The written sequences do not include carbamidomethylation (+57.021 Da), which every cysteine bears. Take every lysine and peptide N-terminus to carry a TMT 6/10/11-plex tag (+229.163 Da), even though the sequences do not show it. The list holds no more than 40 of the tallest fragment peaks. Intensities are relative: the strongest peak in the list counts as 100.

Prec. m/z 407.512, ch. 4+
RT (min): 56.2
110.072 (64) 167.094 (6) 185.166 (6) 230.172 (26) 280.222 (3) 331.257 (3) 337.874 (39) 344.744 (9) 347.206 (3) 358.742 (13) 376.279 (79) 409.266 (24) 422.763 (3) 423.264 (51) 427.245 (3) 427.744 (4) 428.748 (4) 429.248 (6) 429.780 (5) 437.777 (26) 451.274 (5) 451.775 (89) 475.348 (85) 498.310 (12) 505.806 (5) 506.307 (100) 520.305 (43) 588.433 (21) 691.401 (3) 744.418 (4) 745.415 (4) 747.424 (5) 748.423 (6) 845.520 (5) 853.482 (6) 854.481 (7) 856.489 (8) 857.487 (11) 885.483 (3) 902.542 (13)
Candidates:
  KEEGHLVK (secure)
Modified residues: only the fixed ones
Molecular formula: C65[13C]12H130N15[15N]3O19
Intensity explained: 61%
Cleavages seen: 6 of 7
Protein match: Stage 0 sporulation protein A homolog (Dhaf_4841, B8FZ84)
Protein positions: 22-29
Species: Desulfitobacterium hafniense
Stretches of unproven order: K1-E2
Fragment assignments: 110.072 is imm(H) | 230.172 is tag ion | 347.206 is b5 3+ | 358.742 is b2 2+ | 376.279 is y1 | 423.264 is b3 2+ | 451.775 is b4 2+ | 475.348 is y2 | 520.305 is b5 2+ | 588.433 is y3 | 845.520 is b3 | 902.542 is b4

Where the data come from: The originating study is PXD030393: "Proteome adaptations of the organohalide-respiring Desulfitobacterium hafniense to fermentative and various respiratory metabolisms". The biological material was derived from Desulfitobacterium hafniense DCB-2. Recorded for this sample: strain: DCB-2; material: cells; extract: OFF-Gel peptide fraction; fraction: 09. Cleavage enzyme: trypsin. The instrument in this experiment was Orbitrap Fusion Lumos; ions were fragmented by HCD.